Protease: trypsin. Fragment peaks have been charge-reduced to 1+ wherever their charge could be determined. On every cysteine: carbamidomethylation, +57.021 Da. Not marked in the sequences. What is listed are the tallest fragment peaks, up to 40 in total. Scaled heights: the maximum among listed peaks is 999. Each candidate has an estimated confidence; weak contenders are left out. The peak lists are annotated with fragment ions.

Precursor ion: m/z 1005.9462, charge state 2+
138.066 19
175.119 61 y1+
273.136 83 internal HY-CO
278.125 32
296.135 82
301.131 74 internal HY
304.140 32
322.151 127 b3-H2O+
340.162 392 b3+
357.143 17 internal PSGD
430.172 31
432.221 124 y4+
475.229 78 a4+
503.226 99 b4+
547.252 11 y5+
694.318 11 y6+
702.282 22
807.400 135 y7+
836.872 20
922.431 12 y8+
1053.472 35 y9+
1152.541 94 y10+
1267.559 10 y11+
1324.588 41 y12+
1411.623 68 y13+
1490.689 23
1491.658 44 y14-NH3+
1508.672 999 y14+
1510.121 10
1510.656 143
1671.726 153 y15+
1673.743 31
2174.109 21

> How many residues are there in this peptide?
The peptide has 18 residues.

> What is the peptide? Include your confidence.
  TTHYPSGDVMDIFDAADR, 99%

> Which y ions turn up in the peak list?
y1, y4, y5, y6, y7, y8, y9, y10, y11, y12, y13, y14 and y15.